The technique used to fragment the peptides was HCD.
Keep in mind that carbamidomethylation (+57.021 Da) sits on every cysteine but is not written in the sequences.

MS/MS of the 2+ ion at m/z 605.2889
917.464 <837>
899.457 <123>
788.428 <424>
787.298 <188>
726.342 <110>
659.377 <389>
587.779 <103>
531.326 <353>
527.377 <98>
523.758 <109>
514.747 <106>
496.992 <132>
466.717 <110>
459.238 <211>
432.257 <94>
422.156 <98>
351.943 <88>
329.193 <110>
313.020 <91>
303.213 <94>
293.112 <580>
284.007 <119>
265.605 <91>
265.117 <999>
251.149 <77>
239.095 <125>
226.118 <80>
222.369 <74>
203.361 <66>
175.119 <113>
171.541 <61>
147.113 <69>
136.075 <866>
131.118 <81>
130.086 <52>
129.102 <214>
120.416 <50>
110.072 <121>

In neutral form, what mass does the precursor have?
1208.563 Da = 2 × (m/z − 1.00728).

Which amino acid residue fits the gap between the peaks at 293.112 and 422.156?
Here the gap is 129.044, a match for glutamate (E) with its residue mass of 129.043.

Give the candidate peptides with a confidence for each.
EYEEQVEKR
Confidence: fairly confident, 95%

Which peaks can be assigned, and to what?
  175.119 y1
  303.213 y2
  432.257 y3
  531.326 y4
  659.377 y5
  788.428 y6
  917.464 y7
  459.238 y7^2
  293.112 b2
  422.156 b3
  899.457 y7-H2O
  265.117 a2
  136.075 immonium Y

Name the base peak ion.
The ion observed at m/z 265.117 is a2. It represents the first 2 residues (EY), charge 1+, minus CO.

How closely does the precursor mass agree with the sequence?
Expected m/z 605.2909; deviation -3.4 ppm.

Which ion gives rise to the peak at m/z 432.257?
m/z 432.257 is identified as y3, representing the last 3 residues (EKR), charge 1+.

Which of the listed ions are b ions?
b2 and b3.